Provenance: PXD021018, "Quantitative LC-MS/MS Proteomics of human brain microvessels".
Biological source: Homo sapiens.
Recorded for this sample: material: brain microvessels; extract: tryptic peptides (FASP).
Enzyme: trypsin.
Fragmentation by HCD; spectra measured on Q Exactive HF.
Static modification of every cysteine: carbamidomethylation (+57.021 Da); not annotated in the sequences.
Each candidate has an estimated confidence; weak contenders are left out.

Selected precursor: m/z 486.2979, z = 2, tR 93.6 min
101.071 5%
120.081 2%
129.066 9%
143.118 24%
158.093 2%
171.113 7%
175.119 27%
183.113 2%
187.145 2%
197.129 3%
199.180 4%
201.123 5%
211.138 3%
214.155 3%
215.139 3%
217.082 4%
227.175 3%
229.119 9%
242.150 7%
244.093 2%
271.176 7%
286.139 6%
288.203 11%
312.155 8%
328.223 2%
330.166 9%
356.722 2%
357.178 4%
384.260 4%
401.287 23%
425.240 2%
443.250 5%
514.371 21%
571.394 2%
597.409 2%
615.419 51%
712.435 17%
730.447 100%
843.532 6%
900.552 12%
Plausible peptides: {"AGIDTLLIR": 0.99}
Molecular formula: C43H78N12O13; Calculated mass: 970.5811 Da; Error: +0.1 ppm; Share of listed intensity explained: 97%; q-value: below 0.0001; Precursor neutral mass: 970.581 Da; Cleavage: one end was not made by the enzyme; Residues whose order the peaks leave open: none
Fragment ions:
101.071 5% a2
120.081 2% none
129.066 9% b2
143.118 24% internal GI-CO
158.093 2% y1-NH3
171.113 7% internal GI
175.119 27% y1
183.113 2% none
187.145 2% internal TL-CO
197.129 3% internal TL-H2O
199.180 4% internal LL-CO
201.123 5% internal ID-CO
211.138 3% none
214.155 3% a3
215.139 3% internal TL
217.082 4% internal DT
227.175 3% internal LL
229.119 9% internal ID
242.150 7% b3
244.093 2% none
271.176 7% y2-NH3
286.139 6% internal GID
288.203 11% y2
312.155 8% internal IDT-H2O
328.223 2% internal TLL
330.166 9% internal IDT
356.722 2% y6-H2O++
357.178 4% b4
384.260 4% y3-NH3
401.287 23% y3
425.240 2% none
443.250 5% internal IDTL
514.371 21% y4
571.394 2% none
597.409 2% y5-H2O
615.419 51% y5
712.435 17% y6-H2O
730.447 100% y6
843.532 6% y7
900.552 12% y8